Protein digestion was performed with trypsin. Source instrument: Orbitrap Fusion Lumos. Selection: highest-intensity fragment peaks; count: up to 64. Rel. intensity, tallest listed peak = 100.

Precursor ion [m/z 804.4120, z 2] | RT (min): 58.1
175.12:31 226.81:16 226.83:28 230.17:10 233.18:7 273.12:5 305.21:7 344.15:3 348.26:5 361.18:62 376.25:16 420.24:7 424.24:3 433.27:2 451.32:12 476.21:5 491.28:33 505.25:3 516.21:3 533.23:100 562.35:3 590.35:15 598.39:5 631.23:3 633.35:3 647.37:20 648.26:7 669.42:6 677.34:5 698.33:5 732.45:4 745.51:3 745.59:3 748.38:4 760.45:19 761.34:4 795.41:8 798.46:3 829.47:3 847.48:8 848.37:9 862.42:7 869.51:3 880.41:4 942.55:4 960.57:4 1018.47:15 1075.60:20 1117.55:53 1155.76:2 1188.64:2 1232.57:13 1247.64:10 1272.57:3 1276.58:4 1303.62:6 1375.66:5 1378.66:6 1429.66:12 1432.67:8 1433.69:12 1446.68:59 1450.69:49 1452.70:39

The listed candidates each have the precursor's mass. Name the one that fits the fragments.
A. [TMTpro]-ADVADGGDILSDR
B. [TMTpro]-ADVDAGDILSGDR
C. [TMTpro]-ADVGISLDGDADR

Chosen: C ([TMTpro]-ADVGISLDGDADR).

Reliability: very strong
Fragment annotation: y1 = 175.12, y2-NH3 = 273.12, whole tag = 305.21, y3-NH3 = 344.15, a1 = 348.26, y3 = 361.18, b1 = 376.25, y4 = 476.21, b2 = 491.28, y5-NH3 = 516.21, y5 = 533.23, a3 = 562.35, b3 = 590.35, y6-NH3 = 631.23, b4 = 647.37, y6 = 648.26, a5 = 732.45, b5 = 760.45, y7 = 761.34, p-H2O++ = 795.41, b6-H2O = 829.47, b6 = 847.48, y8 = 848.37, b7-H2O = 942.55, b7 = 960.57, y10 = 1018.47, b8 = 1075.60, y11 = 1117.55, y12 = 1232.57, b10 = 1247.64